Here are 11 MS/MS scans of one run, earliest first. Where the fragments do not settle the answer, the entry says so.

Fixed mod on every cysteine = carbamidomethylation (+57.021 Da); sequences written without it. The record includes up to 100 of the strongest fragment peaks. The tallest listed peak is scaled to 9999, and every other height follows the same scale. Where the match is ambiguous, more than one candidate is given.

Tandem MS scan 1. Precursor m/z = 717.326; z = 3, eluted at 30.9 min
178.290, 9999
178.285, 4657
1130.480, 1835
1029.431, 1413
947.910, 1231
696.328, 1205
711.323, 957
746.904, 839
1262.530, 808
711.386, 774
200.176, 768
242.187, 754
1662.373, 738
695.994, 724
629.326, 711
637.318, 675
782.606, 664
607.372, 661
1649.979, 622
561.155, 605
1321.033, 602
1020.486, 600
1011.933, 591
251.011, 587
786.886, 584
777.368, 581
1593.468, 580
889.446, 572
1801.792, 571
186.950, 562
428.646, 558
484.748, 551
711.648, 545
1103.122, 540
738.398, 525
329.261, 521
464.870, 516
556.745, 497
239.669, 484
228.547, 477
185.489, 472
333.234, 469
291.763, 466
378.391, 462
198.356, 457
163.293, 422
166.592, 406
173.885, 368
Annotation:
  1029.431 y9
  1130.480 y10 +T
  629.326 b6
  889.446 b8 +M[+15.9949]L
  1020.486 b9 +M
  695.994 parent-CH4SO+++
  711.323 parent-H2O+++
  711.648 parent-NH3+++
  696.328 parent-CH4SO+++ iso1
Leading candidate: KQSVDAM[+15.9949]LMTGDSYDCGKK, toss-up, 55%; alternatively none of these, toss-up, 45%

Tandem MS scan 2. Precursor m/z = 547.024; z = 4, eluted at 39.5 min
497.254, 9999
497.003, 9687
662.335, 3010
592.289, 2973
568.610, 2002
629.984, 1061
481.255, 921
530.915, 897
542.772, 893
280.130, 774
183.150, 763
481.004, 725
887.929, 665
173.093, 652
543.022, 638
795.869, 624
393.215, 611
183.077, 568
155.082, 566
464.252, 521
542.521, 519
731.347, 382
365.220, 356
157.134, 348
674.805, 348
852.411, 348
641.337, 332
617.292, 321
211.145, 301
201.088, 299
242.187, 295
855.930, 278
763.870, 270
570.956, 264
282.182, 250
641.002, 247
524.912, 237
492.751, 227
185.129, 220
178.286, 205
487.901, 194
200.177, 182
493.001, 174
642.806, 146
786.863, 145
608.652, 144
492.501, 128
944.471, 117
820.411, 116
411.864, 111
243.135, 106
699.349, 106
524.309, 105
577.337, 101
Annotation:
  617.292 y10++
  411.864 y10+++
  674.805 y11++ +D
  731.347 y12++ +L
  487.901 y12+++
  795.869 y13++ +E
  530.915 y13+++
  852.411 y14++ +I
  568.610 y14+++
  887.929 y15++ +A
  592.289 y15+++
  944.471 y16++ +L
  629.984 y16+++
  662.335 y17+++ +P
  497.003 y17++++
  201.088 b2 +EA
  642.806 y11-CH4SO++
  699.349 y12-CH4SO++
  763.870 y13-CH4SO++
  786.863 y13-H2O++
  820.411 y14-CH4SO++
  855.930 y15-CH4SO++
  183.077 b2-H2O
  280.130 b3-H2O
  393.215 b4-H2O
  464.252 b5-H2O
  577.337 b6-H2O
  173.093 a2
  542.521 parent-H2O++++
  542.772 parent-NH3++++
  282.182 internal-APL
  524.309 internal-PLAIE
  497.254 y17++++ iso1
  543.022 parent-NH3++++ iso1
Leading candidate: EAPLAIELDHDKVM[+15.9949]NM[+15.9949]QAK, very likely, 90%
Modified residues: oxidation on M14 and oxidation on M16 | Chemical formula: C92H153N25O32S2

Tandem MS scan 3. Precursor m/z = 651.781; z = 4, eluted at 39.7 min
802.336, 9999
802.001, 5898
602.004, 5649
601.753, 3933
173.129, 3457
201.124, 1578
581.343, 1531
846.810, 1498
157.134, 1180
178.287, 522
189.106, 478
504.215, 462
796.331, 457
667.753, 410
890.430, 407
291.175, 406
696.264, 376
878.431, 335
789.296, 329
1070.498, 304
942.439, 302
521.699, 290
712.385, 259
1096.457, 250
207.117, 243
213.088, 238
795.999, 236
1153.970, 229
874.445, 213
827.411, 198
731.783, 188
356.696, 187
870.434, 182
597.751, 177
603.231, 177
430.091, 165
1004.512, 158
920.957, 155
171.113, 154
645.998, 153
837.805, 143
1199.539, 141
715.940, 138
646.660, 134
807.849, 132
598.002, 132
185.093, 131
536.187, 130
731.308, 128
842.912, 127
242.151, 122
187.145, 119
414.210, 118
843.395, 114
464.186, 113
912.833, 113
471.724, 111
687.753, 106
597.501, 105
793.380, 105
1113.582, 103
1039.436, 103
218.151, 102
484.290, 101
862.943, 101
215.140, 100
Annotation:
  484.290 y4
  581.343 y5 +P
  291.175 y5++
  712.385 y6 +M
  356.696 y6++
  827.411 y7 +D
  414.210 y7++
  942.439 y8 +D
  471.724 y8++
  1070.498 y10 +GA
  1199.539 y11 +E
  807.849 y14++ +HDY
  1039.436 y18++
  1096.457 y19++ +N
  731.308 y19+++
  1153.970 y20++ +D
  802.001 y21+++ +P
  601.753 y21++++
  201.124 b2 +TV
  173.129 a2
  602.004 y21++++ iso1
  802.336 y21+++ iso1
Leading candidate: TVPDNGNYEHDYEGADDMPSHIK, near certain, 99%
Modified residues: none | Chemical formula: C110H158N30O42S

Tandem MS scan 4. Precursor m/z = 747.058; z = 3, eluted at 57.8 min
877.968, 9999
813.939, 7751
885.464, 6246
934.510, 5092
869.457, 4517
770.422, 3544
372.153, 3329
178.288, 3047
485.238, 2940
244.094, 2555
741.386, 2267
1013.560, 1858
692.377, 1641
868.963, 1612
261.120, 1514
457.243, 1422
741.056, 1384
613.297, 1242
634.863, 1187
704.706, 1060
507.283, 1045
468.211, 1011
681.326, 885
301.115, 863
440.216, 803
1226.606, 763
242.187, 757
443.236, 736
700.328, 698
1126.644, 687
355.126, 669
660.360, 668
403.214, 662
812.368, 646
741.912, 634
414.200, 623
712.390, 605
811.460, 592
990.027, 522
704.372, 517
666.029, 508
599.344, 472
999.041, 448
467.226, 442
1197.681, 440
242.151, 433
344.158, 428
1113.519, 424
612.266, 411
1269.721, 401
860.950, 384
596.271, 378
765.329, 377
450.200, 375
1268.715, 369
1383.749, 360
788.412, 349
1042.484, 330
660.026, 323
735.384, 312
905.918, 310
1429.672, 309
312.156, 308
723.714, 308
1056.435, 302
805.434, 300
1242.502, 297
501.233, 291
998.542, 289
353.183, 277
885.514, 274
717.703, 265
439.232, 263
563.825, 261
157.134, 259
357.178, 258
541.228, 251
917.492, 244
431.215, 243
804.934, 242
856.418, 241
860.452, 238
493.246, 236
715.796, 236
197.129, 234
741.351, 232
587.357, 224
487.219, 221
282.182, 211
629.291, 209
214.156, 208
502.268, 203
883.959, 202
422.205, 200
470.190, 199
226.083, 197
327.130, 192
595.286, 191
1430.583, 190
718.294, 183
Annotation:
  403.214 y3 +PMR
  788.412 y7
  885.464 y8 +P
  443.236 y8++
  1013.560 y9 +K
  507.283 y9++
  1126.644 y10 +I
  563.825 y10++
  1197.681 y11 +A
  599.344 y11++
  1268.715 y12 +A
  634.863 y12++
  1383.749 y13 +D
  692.377 y13++
  741.912 y14++ +V
  770.422 y15++ +G
  813.939 y16++ +S
  877.968 y17++ +Q
  934.510 y18++ +I
  998.542 y19++ +Q
  666.029 y19+++
  704.372 y20+++ +D
  244.094 b3 +AGD
  372.153 b4 +Q
  485.238 b5 +I
  613.297 b6 +Q
  700.328 b7 +S
  856.418 b9 +GV
  1042.484 b11 +DA
  1113.519 b12 +A
  1226.606 b13 +I
  804.934 y16-H2O++
  868.963 y17-H2O++
  869.457 y17-NH3++
  990.027 y19-NH3++
  226.083 b3-H2O
  355.126 b4-NH3
  467.226 b5-H2O
  468.211 b5-NH3
  595.286 b6-H2O
  596.271 b6-NH3
  344.158 a4
  457.243 a5
  741.056 parent-H2O+++
  741.386 parent-NH3+++
  214.156 internal-QI-CO
  242.151 internal-QI
  242.187 internal-IK
  301.115 internal-GDQ
  357.178 internal-DQI
  414.200 internal-GDQI
  704.706 y20+++ iso1
  805.434 y16-H2O++ iso1
  999.041 y19++ iso1
  1269.721 y12 iso1
Leading candidate: AGDQIQSGVDAAIKPGNTLPMR, near certain, 99%
Modified residues: none | Chemical formula: C94H159N29O32S

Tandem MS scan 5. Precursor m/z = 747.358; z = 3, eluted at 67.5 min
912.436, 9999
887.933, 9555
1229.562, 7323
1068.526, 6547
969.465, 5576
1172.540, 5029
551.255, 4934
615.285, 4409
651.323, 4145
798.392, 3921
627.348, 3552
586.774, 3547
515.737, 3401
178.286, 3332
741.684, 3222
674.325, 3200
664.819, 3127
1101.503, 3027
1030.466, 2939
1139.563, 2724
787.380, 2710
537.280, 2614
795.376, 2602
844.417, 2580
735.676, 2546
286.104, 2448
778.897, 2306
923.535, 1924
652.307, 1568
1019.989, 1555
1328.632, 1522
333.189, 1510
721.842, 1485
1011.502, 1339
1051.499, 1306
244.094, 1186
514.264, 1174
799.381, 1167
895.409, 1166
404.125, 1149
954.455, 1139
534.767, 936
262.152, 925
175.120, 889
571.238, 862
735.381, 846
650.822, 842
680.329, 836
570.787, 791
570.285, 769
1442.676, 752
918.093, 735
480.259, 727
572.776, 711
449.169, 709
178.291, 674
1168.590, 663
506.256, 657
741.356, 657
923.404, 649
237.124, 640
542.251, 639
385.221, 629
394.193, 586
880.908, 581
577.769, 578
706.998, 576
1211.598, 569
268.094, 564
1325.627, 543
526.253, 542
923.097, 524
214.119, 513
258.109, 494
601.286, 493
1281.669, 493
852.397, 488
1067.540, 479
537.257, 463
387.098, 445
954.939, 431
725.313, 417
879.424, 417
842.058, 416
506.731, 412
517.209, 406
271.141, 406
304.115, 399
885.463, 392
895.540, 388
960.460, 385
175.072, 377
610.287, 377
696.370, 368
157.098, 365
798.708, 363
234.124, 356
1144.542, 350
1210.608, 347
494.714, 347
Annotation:
  175.120 y1 +R
  262.152 y2 +S
  333.189 y3 +A
  480.259 y4 +F
  537.280 y5 +G
  651.323 y6 +N
  798.392 y7 +F
  912.436 y8 +N
  1011.502 y9 +V
  506.256 y9++
  1068.526 y10 +G
  534.767 y10++
  1139.563 y11 +A
  570.285 y11++
  1210.608 y12 +A
  1325.627 y13 +D
  385.221 b3 +RLD
  514.264 b4 +E
  627.348 b5 +L
  787.380 b6 +C
  394.193 b6++
  1030.466 b8 +QD
  515.737 b8++
  1101.503 b9 +A
  551.255 b9++
  1172.540 b10 +A
  586.774 b10++
  1229.562 b11 +G
  615.285 b11++
  1328.632 b12 +V
  664.819 b12++
  1442.676 b13 +N
  721.842 b13++
  795.376 b14++ +F
  852.397 b15++ +N
  880.908 b16++ +G
  895.409 y8-NH3
  1051.499 y10-NH3
  526.253 y10-NH3++
  506.731 b8-H2O++
  542.251 b9-H2O++
  577.769 b10-H2O++
  1144.542 a10
  741.356 parent-H2O+++
  741.684 parent-NH3+++
  157.098 internal-GV
  214.119 internal-VN
  244.094 internal-QD
  258.109 internal-DAA
  271.141 internal-GVN
  404.125 internal-CQD
  517.209 internal-LCQD
  570.787 y11++ iso1
Leading candidate: RLDELCQDAAGVNFNGFASR, near certain, 99%
Modified residues: only the fixed ones | Chemical formula: C94H146N30O32S

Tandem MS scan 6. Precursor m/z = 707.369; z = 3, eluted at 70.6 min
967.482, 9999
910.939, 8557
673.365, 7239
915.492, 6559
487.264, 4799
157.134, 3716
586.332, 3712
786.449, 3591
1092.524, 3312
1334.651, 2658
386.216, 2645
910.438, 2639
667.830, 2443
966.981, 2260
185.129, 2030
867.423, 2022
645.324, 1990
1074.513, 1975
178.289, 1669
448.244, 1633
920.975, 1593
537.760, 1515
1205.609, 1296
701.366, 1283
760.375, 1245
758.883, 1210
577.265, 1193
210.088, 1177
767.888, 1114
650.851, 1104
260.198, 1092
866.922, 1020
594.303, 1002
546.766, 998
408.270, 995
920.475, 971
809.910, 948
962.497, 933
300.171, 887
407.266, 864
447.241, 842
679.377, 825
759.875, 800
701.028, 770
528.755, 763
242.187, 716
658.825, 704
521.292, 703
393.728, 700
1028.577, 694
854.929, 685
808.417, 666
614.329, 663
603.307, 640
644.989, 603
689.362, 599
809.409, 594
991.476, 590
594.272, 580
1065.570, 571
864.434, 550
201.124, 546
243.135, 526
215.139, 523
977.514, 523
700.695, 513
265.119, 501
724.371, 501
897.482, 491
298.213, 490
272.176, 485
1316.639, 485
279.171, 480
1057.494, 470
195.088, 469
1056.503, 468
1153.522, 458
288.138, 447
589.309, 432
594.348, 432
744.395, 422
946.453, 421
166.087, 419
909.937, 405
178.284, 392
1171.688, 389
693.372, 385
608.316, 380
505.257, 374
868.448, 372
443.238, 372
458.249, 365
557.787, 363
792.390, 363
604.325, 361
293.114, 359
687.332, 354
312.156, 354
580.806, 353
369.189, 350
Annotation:
  386.216 y3 +PNR
  487.264 y4 +T
  586.332 y5 +V
  673.365 y6 +S
  786.449 y7 +I
  393.728 y7++
  915.492 y8 +E
  458.249 y8++
  1028.577 y9 +I
  293.114 b2 +EY
  991.476 b8
  1092.524 b9 +T
  546.766 b9++
  1205.609 b10 +I
  603.307 b10++
  1334.651 b11 +E
  667.830 b11++
  724.371 b12++ +I
  767.888 b13++ +S
  369.189 y3-NH3
  897.482 y8-H2O
  744.395 b6-H2O
  1074.513 b9-H2O
  537.760 b9-H2O++
  594.303 b10-H2O++
  1316.639 b11-H2O
  658.825 b11-H2O++
  758.883 b13-H2O++
  808.417 b14-H2O++
  265.119 a2
  701.366 parent-H2O+++
  201.124 internal-IS
  215.139 internal-TI
  242.187 internal-LK
  243.135 internal-IE
Leading candidate: EYLKLDDNTIEISVTPNR, near certain, 99%
Modified residues: none | Chemical formula: C92H150N24O33

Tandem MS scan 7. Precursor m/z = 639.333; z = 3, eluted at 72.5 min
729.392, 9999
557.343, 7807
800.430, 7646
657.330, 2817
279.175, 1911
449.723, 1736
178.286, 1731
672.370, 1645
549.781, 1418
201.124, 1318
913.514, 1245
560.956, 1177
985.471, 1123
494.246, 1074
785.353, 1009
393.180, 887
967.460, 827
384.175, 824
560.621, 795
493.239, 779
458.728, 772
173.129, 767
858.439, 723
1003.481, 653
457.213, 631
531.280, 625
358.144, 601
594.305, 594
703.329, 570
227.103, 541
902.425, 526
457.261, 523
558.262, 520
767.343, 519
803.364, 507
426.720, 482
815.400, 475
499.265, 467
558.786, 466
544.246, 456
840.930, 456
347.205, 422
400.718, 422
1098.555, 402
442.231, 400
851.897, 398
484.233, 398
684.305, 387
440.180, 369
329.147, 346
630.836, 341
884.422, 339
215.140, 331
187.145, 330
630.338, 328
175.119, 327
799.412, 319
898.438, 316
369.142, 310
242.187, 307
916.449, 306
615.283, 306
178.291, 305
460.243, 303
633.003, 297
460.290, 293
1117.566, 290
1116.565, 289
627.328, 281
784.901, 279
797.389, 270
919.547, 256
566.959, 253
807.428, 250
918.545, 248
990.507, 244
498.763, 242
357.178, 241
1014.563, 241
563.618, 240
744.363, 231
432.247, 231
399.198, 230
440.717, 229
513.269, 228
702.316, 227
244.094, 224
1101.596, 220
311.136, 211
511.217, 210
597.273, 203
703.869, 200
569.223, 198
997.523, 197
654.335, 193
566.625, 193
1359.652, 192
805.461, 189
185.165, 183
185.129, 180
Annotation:
  175.119 y1 +R
  347.205 y3 +TA
  460.290 y4 +I
  557.343 y5 +P
  279.175 y5++
  672.370 y6 +D
  729.392 y7 +G
  800.430 y8 +A
  400.718 y8++
  913.514 y9 +L
  457.261 y9++
  1014.563 y10 +T
  1101.596 y11 +S
  630.338 y13++ +SA
  858.439 y17++
  201.124 b2 +LS
  558.262 b5 +PEM
  657.330 b6 +V
  744.363 b7 +S
  815.400 b8 +A
  902.425 b9 +S
  1003.481 b10 +T
  1116.565 b11 +L
  1359.652 b14 +AGD
  797.389 b8-H2O
  884.422 b9-H2O
  985.471 b10-H2O
  1098.555 b11-H2O
  173.129 a2
  185.129 internal-LA
  187.145 internal-TL-CO
  215.140 internal-TL
  227.103 internal-PE
  244.094 internal-AGD
  357.178 internal-LAGD
  358.144 internal-PEM
  457.213 internal-PEMV
  544.246 internal-PEMVS
  615.283 internal-PEMVSA
  630.836 y13++ iso1
  1117.566 b11 iso1
Leading candidate: LSPEMVSASTLAGDPITAR, near certain, 99%
Modified residues: none | Chemical formula: C81H138N22O29S

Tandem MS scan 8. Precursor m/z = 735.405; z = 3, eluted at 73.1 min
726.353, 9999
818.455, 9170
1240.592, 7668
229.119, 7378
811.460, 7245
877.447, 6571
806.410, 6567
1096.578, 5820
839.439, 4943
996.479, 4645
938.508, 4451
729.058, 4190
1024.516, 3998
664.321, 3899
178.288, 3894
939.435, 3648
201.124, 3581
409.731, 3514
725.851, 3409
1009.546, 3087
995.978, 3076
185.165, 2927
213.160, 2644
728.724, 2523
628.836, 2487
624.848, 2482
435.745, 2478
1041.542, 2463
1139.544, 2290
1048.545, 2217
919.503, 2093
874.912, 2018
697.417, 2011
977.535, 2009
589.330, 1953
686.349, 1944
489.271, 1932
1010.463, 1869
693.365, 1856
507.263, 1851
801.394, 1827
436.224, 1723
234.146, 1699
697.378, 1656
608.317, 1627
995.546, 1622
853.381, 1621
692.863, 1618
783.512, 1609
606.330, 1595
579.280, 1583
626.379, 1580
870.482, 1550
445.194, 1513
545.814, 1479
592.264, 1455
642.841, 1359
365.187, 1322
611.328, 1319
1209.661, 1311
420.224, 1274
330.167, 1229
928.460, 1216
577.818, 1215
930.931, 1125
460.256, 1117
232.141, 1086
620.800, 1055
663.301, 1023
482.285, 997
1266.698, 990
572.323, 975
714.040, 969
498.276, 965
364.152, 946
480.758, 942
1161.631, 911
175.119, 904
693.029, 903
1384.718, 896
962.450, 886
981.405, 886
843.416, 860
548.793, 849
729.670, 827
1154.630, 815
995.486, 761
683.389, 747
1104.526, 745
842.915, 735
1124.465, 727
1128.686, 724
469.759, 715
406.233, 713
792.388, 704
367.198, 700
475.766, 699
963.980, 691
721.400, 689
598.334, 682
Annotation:
  175.119 y1 +R
  232.141 y2 +G
  482.285 y4 +HL
  611.328 y5 +E
  726.353 y6 +D
  839.439 y7 +L
  420.224 y7++
  938.508 y8 +V
  469.759 y8++
  1009.546 y9 +A
  1096.578 y10 +S
  548.793 y10++
  1209.661 y11 +L
  697.378 y13++ +PS
  626.379 b5
  697.417 b6 +A
  811.460 b7 +N
  406.233 b7++
  995.546 b9 +PS
  498.276 b9++
  598.334 b11++ +LS
  1266.698 b12 +A
  683.389 b13++ +V
  977.535 b9-H2O
  489.271 b9-H2O++
  545.814 b10-H2O++
  589.330 b11-H2O++
  624.848 b12-H2O++
Leading candidate: RWLAVANPSLSAVLDEHLGR, near certain, 99%
Modified residues: none | Chemical formula: C98H158N30O28

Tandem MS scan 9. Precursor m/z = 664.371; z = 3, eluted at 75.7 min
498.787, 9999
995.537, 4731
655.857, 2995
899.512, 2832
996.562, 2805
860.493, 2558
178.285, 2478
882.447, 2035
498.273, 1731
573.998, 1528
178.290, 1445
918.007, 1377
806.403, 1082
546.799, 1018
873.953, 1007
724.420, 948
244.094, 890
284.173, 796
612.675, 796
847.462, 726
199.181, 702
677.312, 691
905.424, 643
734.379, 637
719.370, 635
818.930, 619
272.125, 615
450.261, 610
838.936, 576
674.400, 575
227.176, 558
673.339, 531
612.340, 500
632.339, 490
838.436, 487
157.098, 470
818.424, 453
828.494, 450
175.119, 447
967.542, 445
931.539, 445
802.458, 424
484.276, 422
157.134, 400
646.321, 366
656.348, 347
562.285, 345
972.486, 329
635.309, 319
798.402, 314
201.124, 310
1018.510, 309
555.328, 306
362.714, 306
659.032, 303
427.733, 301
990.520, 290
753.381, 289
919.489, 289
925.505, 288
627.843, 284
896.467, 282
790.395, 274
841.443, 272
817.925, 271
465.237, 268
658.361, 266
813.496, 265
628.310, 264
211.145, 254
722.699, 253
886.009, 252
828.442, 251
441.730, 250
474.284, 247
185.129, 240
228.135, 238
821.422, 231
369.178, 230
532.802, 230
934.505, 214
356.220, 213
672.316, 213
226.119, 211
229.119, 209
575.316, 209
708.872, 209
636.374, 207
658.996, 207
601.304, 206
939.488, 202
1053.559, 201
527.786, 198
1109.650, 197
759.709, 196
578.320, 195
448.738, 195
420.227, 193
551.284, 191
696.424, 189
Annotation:
  175.119 y1 +R
  474.284 y3 +WL
  674.400 y5 +SL
  802.458 y6 +Q
  899.512 y7 +P
  450.261 y7++
  996.562 y8 +P
  498.787 y8++
  1109.650 y9 +L
  555.328 y9++
  860.493 y14++
  573.998 y14+++
  918.007 y15++ +D
  612.340 y15+++
  967.542 y16++ +V
  157.098 b2 +GV
  272.125 b3 +D
  369.178 b4 +P
  672.316 b6 +M[+15.9949]R
  882.447 b8 +PL
  441.730 b8++
  995.537 b9 +L
  498.273 b9++
  546.799 b10++ +P
  828.494 y14-CH4SO++
  886.009 y15-CH4SO++
  931.539 b9-CH4SO
  658.361 parent-H2O+++
  199.181 internal-LL-CO
  201.124 internal-SL
  211.145 internal-PL
  226.119 internal-PQ
  227.176 internal-LL
  724.420 internal-PM[+15.9949]RPLL
  612.675 y15+++ iso1
Leading candidate: GVDPM[+15.9949]RPLLPPQSLWLR, near certain, 99%
Modified residues: oxidation on M5 | Chemical formula: C91H147N25O23S

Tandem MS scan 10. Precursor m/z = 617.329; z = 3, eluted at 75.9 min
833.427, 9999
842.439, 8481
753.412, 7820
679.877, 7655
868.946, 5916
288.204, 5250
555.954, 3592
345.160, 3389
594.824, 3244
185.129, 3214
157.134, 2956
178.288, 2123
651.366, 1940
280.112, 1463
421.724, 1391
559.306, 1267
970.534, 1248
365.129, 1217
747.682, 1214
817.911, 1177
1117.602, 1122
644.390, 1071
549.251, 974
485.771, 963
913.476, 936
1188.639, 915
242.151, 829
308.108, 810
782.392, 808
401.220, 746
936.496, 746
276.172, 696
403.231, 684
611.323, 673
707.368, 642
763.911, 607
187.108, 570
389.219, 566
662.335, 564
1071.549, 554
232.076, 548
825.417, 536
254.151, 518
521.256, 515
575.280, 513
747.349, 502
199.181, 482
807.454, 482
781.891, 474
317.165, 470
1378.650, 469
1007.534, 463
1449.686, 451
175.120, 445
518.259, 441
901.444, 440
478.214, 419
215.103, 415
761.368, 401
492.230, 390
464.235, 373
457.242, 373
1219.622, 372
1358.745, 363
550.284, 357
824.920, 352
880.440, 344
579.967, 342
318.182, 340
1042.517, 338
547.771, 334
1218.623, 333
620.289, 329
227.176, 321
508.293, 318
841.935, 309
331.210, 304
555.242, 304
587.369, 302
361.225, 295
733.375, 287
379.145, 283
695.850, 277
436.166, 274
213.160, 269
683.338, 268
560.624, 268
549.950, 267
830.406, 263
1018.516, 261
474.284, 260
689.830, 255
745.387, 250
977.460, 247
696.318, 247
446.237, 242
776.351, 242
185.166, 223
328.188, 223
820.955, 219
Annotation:
  175.120 y1 +R
  288.204 y2 +L
  403.231 y3 +D
  518.259 y4 +D
  745.387 y6 +NI
  842.439 y7 +P
  421.724 y7++
  970.534 y8 +K
  485.771 y8++
  1117.602 y9 +F
  559.306 y9++
  1188.639 y10 +A
  594.824 y10++
  651.366 y11++ +L
  1358.745 y12 +G
  679.877 y12++
  753.412 y13++ +F
  833.427 y14++ +C
  555.954 y14+++
  868.946 y15++ +A
  185.129 b2 +IA
  345.160 b3 +C
  492.230 b4 +F
  549.251 b5 +G
  662.335 b6 +L
  733.375 b7 +A
  880.440 b8 +F
  1219.622 b11 +KPN
  781.891 b14++ +IDD
  825.417 y7-NH3
  824.920 y14-NH3++
  157.134 a2
  317.165 a3
  464.235 a4
  521.256 a5
  611.323 parent-H2O+++
  232.076 internal-AC
  242.151 internal-GLA
  276.172 internal-FK
  280.112 internal-CF-CO
  308.108 internal-CF
  318.182 internal-FGL
  365.129 internal-CFG
  379.145 internal-ACF
  389.219 internal-FGLA
  436.166 internal-ACFG
  478.214 internal-CFGL
  555.242 internal-PNIDD
  782.392 b14++ iso1
Leading candidate: IACFGLAFKPNIDDLR, near certain, 99%
Modified residues: only the fixed ones | Chemical formula: C84H132N22O23S

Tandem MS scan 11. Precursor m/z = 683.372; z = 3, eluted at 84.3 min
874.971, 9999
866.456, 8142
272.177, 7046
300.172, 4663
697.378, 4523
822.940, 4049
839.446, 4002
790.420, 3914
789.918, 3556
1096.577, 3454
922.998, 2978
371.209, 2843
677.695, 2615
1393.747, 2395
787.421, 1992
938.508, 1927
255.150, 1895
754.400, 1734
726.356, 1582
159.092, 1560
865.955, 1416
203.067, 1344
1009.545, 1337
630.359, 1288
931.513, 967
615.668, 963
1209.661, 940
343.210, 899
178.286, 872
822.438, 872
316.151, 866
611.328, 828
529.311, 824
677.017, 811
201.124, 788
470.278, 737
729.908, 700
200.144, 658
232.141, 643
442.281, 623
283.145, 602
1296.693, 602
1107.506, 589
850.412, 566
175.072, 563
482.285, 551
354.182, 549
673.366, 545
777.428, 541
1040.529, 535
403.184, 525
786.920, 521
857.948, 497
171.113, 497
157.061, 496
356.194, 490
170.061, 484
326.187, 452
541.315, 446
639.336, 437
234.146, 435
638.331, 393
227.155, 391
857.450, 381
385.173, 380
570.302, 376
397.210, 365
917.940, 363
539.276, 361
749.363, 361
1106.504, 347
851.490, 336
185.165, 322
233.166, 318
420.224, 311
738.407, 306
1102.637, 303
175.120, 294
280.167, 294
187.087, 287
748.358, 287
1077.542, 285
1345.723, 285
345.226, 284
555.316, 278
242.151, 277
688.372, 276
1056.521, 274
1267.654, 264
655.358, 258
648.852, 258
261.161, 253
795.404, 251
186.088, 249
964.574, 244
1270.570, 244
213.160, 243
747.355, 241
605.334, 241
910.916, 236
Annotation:
  175.120 y1 +R
  232.141 y2 +G
  345.226 y3 +L
  482.285 y4 +H
  611.328 y5 +E
  726.356 y6 +D
  420.224 y7++ +L
  938.508 y8 +V
  1009.545 y9 +A
  1096.577 y10 +S
  605.334 y11++ +L
  1296.693 y12 +S
  648.852 y12++
  1393.747 y13 +P
  697.378 y13++
  754.400 y14++ +N
  789.918 y15++ +A
  874.971 y17++ +AV
  931.513 y18++ +L
  300.172 b2 +WL
  371.209 b3 +A
  470.278 b4 +V
  541.315 b5 +A
  655.358 b6 +N
  839.446 b8 +PS
  1209.661 b12
  688.372 y13-H2O++
  866.456 y17-NH3++
  922.998 y18-NH3++
  638.331 b6-NH3
  272.177 a2
  343.210 a3
  442.281 a4
  677.695 parent-NH3+++
  171.113 internal-AV
  185.165 internal-VL-CO
  186.088 internal-AN
  201.124 internal-SL
  213.160 internal-VL
  242.151 internal-AVA
  356.194 internal-AVAN
  555.316 internal-PSLSAV
  159.092 W immonium
  790.420 y15++ iso1
Leading candidate: WLAVANPSLSAVLDEHLGR, near certain, 99%
Modified residues: none | Chemical formula: C92H146N26O27
Probable co-eluting peptide: SDLSADINEHLIVELYSK [z=3] - b2 203.067, y2 234.146, b3 316.151, y3 397.210, b4 403.184, y5 639.336, y6 738.407, y7 851.490, y8 964.574

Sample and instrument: This one is from Escherichia coli. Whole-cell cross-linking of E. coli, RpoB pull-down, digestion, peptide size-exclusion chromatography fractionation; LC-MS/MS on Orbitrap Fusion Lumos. The sample: fraction: peptide SEC fraction 9. The digestion used trypsin. MS2 spectra: HCD, acquired on Orbitrap Fusion Lumos.